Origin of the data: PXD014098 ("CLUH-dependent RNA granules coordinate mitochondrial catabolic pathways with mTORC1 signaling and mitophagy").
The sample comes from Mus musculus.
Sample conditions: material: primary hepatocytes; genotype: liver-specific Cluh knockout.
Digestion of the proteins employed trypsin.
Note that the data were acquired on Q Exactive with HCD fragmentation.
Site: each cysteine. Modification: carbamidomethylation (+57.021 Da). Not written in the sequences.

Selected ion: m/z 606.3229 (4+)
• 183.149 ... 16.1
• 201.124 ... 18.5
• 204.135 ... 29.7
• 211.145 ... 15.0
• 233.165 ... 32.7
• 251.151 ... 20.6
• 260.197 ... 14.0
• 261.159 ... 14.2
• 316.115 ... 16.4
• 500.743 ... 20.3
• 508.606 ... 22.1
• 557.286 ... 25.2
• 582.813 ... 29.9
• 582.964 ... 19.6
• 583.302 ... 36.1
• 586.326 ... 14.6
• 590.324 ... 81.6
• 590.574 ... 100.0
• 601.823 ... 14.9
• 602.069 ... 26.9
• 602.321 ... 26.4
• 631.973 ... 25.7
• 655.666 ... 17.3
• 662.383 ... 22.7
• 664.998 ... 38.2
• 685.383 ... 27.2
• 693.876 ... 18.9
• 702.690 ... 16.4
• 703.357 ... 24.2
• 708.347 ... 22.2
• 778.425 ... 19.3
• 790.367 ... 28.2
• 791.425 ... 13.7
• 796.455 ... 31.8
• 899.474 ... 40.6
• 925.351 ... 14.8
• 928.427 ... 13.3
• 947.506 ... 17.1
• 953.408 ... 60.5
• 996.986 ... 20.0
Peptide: TGRWLAVDHENVRPDM(+15.99)VLLGK
Reliability: confident, 99%
Elemental formula: C106H172N32O31S
Mass error: +1.6 ppm
Backbone bonds with an ion: 10 of 20
Protein match: Ornithine aminotransferase, mitochondrial (Oat, P29758)
Residues: 272-292
Species: Mus musculus
Neutral mass: 2421.262 Da
Stretches of unproven order: T1-A6, V7-D8, N11-P14, G20-K21
Fragment ions:
• 183.149 ... 16.1 unassigned
• 201.124 ... 18.5 unassigned
• 204.135 ... 29.7 y2
• 211.145 ... 15.0 unassigned
• 233.165 ... 32.7 unassigned
• 251.151 ... 20.6 unassigned
• 260.197 ... 14.0 unassigned
• 261.159 ... 14.2 unassigned
• 316.115 ... 16.4 unassigned
• 500.743 ... 20.3 unassigned
• 508.606 ... 22.1 y13+++
• 557.286 ... 25.2 unassigned
• 582.813 ... 29.9 unassigned
• 582.964 ... 19.6 b15+++
• 583.302 ... 36.1 b10++
• 586.326 ... 14.6 unassigned
• 590.324 ... 81.6 parent-CH4SO++++
• 590.574 ... 100.0 parent-CH4SO++++ iso1
• 601.823 ... 14.9 parent-H2O++++
• 602.069 ... 26.9 parent-NH3++++
• 602.321 ... 26.4 parent-NH3++++ iso1
• 631.973 ... 25.7 b16+++
• 655.666 ... 17.3 unassigned
• 662.383 ... 22.7 unassigned
• 664.998 ... 38.2 b17+++
• 685.383 ... 27.2 b6
• 693.876 ... 18.9 y12++
• 702.690 ... 16.4 b18+++
• 703.357 ... 24.2 unassigned
• 708.347 ... 22.2 unassigned
• 778.425 ... 19.3 unassigned
• 790.367 ... 28.2 unassigned
• 791.425 ... 13.7 y7
• 796.455 ... 31.8 unassigned
• 899.474 ... 40.6 b8
• 925.351 ... 14.8 unassigned
• 928.427 ... 13.3 unassigned
• 947.506 ... 17.1 unassigned
• 953.408 ... 60.5 unassigned
• 996.986 ... 20.0 b17++